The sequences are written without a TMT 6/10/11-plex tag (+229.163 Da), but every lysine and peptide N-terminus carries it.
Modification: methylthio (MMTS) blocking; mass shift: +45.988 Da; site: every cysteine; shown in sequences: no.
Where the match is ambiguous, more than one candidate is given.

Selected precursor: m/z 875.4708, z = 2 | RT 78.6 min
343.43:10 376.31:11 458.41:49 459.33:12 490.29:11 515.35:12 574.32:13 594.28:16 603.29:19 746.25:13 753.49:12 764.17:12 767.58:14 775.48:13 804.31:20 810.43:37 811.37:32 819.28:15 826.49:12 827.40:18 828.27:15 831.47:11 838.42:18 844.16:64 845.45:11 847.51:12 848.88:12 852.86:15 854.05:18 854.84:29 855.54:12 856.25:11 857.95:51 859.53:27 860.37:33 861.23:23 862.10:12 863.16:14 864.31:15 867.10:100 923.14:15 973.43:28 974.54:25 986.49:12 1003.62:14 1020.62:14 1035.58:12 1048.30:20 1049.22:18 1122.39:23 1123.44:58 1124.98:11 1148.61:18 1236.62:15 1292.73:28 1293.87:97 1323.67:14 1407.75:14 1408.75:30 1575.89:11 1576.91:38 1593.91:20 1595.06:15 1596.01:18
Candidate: IDGSGNFQVLLSDR
Confidence in the match: 0.99
Modified residues: only the fixed ones
Theoretical neutral mass: 1748.9260 Da
Matched intensity: 14%
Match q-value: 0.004
Protein match: von Willebrand factor (VWF, P04275)
Precursor neutral mass: 1748.927 Da
Peak assignments:
343.43 b(1)
458.41 b(2)
459.33 b(2) iso1
490.29 y(4)
515.35 b(3)
574.32 a(4)
603.29 y(5)
1148.61 y(10)
1292.73 y(12)
1407.75 y(13)
1575.89 b(13)

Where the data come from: Material from Homo sapiens was analysed. Proteins were cut into peptides with trypsin. Instrument and fragmentation method: Orbitrap Fusion Lumos, CID. Fragments were measured at unit resolution, so match them within 0.5 m/z.